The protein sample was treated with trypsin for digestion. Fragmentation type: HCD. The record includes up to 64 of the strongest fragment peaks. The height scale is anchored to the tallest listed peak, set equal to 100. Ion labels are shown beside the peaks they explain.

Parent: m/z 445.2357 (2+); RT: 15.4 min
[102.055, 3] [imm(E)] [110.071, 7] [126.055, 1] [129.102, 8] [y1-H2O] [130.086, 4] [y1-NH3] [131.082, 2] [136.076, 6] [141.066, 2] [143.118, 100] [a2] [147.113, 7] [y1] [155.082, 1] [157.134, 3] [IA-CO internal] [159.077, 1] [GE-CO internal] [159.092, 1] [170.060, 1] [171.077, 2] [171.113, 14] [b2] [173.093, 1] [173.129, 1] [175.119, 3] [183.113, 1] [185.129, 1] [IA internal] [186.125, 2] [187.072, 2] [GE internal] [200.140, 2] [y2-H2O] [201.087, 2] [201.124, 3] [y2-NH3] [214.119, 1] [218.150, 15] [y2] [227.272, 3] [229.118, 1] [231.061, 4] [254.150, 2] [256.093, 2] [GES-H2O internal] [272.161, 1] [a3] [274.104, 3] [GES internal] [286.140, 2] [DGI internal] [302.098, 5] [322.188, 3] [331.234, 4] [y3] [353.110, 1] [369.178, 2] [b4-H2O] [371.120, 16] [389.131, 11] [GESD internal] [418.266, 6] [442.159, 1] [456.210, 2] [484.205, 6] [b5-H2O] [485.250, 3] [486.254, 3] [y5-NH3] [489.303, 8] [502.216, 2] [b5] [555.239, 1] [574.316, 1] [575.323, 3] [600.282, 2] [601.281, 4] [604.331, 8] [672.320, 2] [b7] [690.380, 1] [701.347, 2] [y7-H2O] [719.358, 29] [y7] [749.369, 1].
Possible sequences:
1. LGESDGIAK, probability 98%
Theoretical neutral mass: 888.4553 Da
Precursor error: +1.8 ppm
Backbone bonds with an ion: 5 of 8
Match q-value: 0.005
Neutral mass: 888.457 Da
Specificity: one end was not made by the enzyme
Order not fixed by the main ion series: L1-G2, E3-D5